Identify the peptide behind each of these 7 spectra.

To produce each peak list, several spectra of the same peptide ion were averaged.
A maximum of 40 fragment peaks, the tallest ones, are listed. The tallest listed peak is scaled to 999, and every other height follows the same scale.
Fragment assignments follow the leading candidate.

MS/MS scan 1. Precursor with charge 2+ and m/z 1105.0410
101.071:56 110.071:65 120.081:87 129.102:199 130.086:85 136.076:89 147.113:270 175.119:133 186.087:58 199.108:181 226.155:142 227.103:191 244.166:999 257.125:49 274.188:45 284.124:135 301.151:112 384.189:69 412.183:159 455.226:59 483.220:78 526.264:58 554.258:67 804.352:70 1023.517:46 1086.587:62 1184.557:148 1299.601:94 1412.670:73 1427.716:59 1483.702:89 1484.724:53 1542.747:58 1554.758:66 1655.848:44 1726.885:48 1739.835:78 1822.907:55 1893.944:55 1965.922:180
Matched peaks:
147.113 → y1 +K
244.166 → y2 +P
1427.716 → y12
1542.747 → y13 +D
227.103 → b2 +PE
284.124 → b3 +G
412.183 → b4 +Q
483.220 → b5 +A
554.258 → b6 +A
1023.517 → b10
1965.922 → b18
129.102 → y1-H2O
130.086 → y1-NH3
226.155 → y2-H2O
199.108 → a2
384.189 → a4
455.226 → a5
526.264 → a6
186.087 → internal-GQ
257.125 → internal-GQA
101.071 → imm Q
136.076 → imm Y
Peptide call: PEGQAALDQLYSQLSNLDPK and a sodium ion in place of a proton (+21.982 Da), position not fixed by the fragments
Est. probability: 99%
Next best: none

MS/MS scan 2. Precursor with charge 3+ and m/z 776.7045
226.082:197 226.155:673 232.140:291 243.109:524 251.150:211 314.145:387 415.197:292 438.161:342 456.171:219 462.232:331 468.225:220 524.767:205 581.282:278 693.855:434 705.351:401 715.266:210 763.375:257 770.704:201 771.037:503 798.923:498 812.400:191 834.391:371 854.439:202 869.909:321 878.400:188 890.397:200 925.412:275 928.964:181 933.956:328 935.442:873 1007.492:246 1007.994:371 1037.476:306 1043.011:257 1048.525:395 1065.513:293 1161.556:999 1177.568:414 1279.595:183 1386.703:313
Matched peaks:
232.140 → y2 +GR
462.232 → y4 +TE
705.351 → y6 +KD
834.391 → y7 +E
935.442 → y8 +T
468.225 → y8^2+
1048.525 → y9 +I
524.767 → y9^2+
1177.568 → y10 +E
869.909 → y15^2+
1007.492 → y17^2+ +FK
1043.011 → y18^2+ +A
226.082 → b2-H2O
770.704 → precursor-H2O^3+
771.037 → precursor-H2O^3+ 13C
1007.994 → y17^2+ 13C
Peptide call: N(+0.98)QAFKN(+0.98)GEFIEITEKDTEGR
Est. probability: 99%
Next best: none

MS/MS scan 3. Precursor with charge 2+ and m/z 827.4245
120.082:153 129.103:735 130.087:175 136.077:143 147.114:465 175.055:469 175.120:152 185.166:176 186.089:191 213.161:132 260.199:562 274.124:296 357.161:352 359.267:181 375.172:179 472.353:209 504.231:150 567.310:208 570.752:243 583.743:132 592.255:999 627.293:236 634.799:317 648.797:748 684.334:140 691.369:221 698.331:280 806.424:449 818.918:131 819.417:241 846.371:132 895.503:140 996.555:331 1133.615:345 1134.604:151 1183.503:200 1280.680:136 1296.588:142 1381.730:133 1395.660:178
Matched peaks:
147.114 → y1 +K
260.199 → y2 +I
359.267 → y3 +V
472.353 → y4 +I
895.503 → y8
996.555 → y9 +T
1133.615 → y10 +H
567.310 → y10^2+
1280.680 → y11 +F
1381.730 → y12 +T
691.369 → y12^2+
129.103 → y1-H2O
130.087 → y1-NH3
818.918 → precursor-NH3^2+
120.082 → imm F
819.417 → precursor-NH3^2+ 13C
1134.604 → y10 13C
Peptide call: (+42.01)-MVTFHTNHGDIVIK
Est. probability: 99%
Next best: none

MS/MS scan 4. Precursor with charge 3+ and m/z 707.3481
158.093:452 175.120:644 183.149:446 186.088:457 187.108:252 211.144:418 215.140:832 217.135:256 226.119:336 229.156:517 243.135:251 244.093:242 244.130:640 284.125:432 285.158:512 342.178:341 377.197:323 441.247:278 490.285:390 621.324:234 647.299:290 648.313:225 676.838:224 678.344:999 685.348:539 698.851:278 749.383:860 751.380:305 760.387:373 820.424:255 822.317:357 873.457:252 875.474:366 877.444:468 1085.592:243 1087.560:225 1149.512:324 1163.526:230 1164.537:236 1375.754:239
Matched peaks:
175.120 → y1 +R
377.197 → y3 +AM
490.285 → y4 +L
621.324 → y5 +M
678.344 → y6 +G
749.383 → y7 +A
820.424 → y8 +A
877.444 → y9 +G
186.088 → b2 +NA
285.158 → b3 +V
342.178 → b4 +G
441.247 → b5 +V
158.093 → a2
215.140 → internal-LT
244.093 → internal-DGA
Peptide call: NAVGVILTGMGN(+0.98)DGAAGMLAMR
Est. probability: 99%
Next best: none

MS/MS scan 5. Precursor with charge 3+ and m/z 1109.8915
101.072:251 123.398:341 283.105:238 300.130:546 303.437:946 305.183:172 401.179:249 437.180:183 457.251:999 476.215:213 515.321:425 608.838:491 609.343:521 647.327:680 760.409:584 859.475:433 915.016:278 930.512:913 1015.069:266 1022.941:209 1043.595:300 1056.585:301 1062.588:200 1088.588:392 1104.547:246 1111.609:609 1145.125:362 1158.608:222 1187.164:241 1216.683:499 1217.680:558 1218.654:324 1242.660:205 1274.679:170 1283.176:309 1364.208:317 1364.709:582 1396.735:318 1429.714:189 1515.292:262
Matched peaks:
305.183 → y3 +SAK
515.321 → y5 +PI
1062.588 → y9
1216.683 → y11 +PG
608.838 → y11^2+
915.016 → y17^2+
1015.069 → y19^2+ +TV
1088.588 → y20^2+ +M(+15.99)
1145.125 → y21^2+ +I
1218.654 → y22^2+ +M(+15.99)
1364.208 → y24^2+ +YQ
300.130 → b3 +NGQ
401.179 → b4 +T
1056.585 → y20-CH4SO^2+
283.105 → b3-NH3
101.072 → imm Q
609.343 → y11^2+ 13C
1217.680 → y11 13C
1364.709 → y24^2+ 13C
Peptide call: NGQTAEYQM(+15.99)IM(+15.99)TVN(+0.98)ATVLIPGRDIYPISAK
Est. probability: 90%
Next best: none

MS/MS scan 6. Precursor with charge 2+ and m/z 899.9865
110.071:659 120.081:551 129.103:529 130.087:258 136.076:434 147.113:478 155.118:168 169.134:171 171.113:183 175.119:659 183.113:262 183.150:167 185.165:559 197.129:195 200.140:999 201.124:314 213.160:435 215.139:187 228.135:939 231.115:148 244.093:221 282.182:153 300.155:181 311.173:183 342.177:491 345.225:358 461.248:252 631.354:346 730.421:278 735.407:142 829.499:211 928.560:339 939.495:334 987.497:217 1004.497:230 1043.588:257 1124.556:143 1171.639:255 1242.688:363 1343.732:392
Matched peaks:
175.119 → y1 +R
461.248 → y5
631.354 → y7 +GI
730.421 → y8 +V
829.499 → y9 +V
928.560 → y10 +V
1043.588 → y11 +D
1171.639 → y12 +Q
1242.688 → y13 +A
1343.732 → y14 +T
228.135 → b2 +NI
200.140 → a2
Peptide call: NIN(+0.98)LTAQDVVVGIAASGR
Est. probability: 95%
Next best: none

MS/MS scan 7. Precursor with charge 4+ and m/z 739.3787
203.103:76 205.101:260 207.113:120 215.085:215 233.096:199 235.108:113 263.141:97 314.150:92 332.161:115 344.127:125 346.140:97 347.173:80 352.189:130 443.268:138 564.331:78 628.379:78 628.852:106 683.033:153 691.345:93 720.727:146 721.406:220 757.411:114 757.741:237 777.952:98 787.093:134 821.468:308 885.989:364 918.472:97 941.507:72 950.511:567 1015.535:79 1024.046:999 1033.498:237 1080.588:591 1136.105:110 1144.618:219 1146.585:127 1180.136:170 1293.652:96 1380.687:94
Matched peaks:
721.406 → y13^2+
777.952 → y14^2+ +L
821.468 → y15^2+ +S
885.989 → y16^2+ +E
950.511 → y17^2+ +E
1024.046 → y18^2+ +F
683.033 → y18^3+
1080.588 → y19^2+ +L
720.727 → y19^3+
1144.618 → y20^2+ +Q
1180.136 → y21^2+ +A
787.093 → y21^3+
233.096 → b2 +MT
941.507 → y17-H2O^2+
1015.535 → y18-NH3^2+
1136.105 → y20-NH3^2+
215.085 → b2-H2O
344.127 → b3-H2O
205.101 → a2
207.113 → internal-SF-CO
235.108 → internal-SF
347.173 → internal-FAQ
Peptide call: MTESFAQLFEESLKEIETRPGSIVRG
Est. probability: 90%
Next best: none

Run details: Source organism: Escherichia coli. Precursor fragmentation: HCD.